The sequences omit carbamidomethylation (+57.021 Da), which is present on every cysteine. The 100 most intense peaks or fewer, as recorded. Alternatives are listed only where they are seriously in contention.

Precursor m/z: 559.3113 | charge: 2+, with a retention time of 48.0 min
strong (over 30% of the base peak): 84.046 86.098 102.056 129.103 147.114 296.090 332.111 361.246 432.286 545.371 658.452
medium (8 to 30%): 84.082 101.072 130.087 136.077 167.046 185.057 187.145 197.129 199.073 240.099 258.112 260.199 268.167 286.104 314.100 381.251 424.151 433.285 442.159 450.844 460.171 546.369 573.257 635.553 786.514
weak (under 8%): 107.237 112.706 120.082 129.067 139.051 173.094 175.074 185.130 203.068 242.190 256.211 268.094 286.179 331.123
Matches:
* [+27.9949]-SSEQILATLK 40%
* S[+27.9949]SEQILATLK 25%
* SS[+27.9949]EQILATLK 25%
Observed mass: 1116.608 Da
Ions assigned, assuming the first:
- 84.046: imm. E-18
- 84.082: imm. K-17
- 86.098: imm. L/I
- 101.072: imm. Q
- 102.056: imm. E
- 129.103: y1-18
- 130.087: y1-17
- 147.114: y1
- 173.094: int(AT)
- 175.074: a2
- 185.057: b2-18
- 185.130: int(LA)
- 203.068: b2
- 240.099: int(EQ-18)
- 242.190: y2-18
- 258.112: int(EQ)
- 260.199: y2
- 268.167: int(LAT-18)
- 286.179: int(LAT)
- 314.100: b3-18
- 332.111: b3
- 361.246: y3
- 432.286: y4
- 442.159: b4-18
- 460.171: b4
- 545.371: y5
- 573.257: b5
- 658.452: y6
- 786.514: y7

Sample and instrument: The sample under study is from Homo sapiens. Recorded for this sample: strain: Flp-In T-REx HEK293; material: cell lysate; genotype: stable expression of EGFP-CALCOCO1; treatment: bait: EGFP-CALCOCO1; extract: GFP immunoprecipitate. Proteins were cut into peptides with trypsin. These are HCD spectra acquired on Q Exactive.